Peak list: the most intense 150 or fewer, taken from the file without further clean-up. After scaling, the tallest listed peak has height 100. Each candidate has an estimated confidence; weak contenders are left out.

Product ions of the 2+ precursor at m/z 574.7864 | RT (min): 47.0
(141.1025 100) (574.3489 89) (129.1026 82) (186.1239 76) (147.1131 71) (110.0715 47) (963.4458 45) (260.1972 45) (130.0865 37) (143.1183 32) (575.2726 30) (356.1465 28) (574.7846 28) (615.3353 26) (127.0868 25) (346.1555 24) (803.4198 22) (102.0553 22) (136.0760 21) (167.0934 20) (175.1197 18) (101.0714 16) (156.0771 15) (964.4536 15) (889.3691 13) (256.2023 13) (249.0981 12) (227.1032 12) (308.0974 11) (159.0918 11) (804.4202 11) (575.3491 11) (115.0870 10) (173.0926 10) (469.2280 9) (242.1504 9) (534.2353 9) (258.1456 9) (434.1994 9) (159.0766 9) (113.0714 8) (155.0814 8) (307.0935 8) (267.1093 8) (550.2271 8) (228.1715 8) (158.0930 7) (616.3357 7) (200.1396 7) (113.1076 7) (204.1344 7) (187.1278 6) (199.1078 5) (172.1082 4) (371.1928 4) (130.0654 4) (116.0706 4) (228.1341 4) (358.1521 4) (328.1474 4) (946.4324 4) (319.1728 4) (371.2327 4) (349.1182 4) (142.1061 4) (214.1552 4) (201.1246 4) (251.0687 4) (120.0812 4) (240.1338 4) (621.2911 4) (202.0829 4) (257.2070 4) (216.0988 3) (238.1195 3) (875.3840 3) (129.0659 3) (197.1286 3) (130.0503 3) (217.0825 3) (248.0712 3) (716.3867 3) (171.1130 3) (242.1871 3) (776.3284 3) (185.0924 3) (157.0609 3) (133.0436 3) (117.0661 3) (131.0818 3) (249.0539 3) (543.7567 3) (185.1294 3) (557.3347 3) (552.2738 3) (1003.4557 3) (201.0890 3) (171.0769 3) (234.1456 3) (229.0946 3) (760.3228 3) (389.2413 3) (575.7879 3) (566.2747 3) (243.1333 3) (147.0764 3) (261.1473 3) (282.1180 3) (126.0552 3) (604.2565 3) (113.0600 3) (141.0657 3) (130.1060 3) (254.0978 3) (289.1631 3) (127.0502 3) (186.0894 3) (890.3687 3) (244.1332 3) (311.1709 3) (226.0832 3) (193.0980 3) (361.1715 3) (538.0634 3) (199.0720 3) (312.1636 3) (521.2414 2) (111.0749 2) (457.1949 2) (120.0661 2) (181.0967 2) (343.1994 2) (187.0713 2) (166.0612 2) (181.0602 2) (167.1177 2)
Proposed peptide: (cam)-KC(cam)STPEEIK
Estimated confidence: 0.85
Lower-ranked matches: K(cam)C(cam)STPEEIK 0.05
The peaks do not settle the modification site.
Modifications: carbamidomethylation on the N-terminus and carbamidomethylation on C2; Error: +3.4 ppm; Matched intensity: 42%; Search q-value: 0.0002; From protein: Destrin (DSTN, P60981); Order not shown by the fragments: P5-E6
Fragment matches for the leading candidate: {"102.0553": "E immonium", "129.1026": "y_1-18", "130.0865": "y_1-17", "133.0436": "C(cam) immonium", "147.1131": "y_1", "186.1239": "b_1", "187.1278": "b_1 isotope", "242.1871": "y_2-18", "260.1972": "y_2", "328.1474": "b_2-18", "346.1555": "b_2", "349.1182": "internal C(cam)ST", "356.1465": "internal PEE", "371.2327": "y_3-18", "389.2413": "y_3", "457.1949": "internal TPEE", "469.2280": "internal PEEI", "534.2353": "b_4", "566.2747": "prec-17^2", "574.7846": "prec^2", "615.3353": "y_5", "616.3357": "y_5 isotope", "716.3867": "y_6", "803.4198": "y_7", "804.4202": "y_7 isotope", "889.3691": "b_7", "890.3687": "b_7 isotope", "963.4458": "y_8", "964.4536": "y_8 isotope"}

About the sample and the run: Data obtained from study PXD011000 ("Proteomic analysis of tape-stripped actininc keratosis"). The sample was prepared from Homo sapiens. Experimental condition: material: skin stratum corneum (tape strip); clinical group: actinic keratosis lesion. For digestion, trypsin was used. The spectra come from Q Exactive, and fragmentation was by HCD.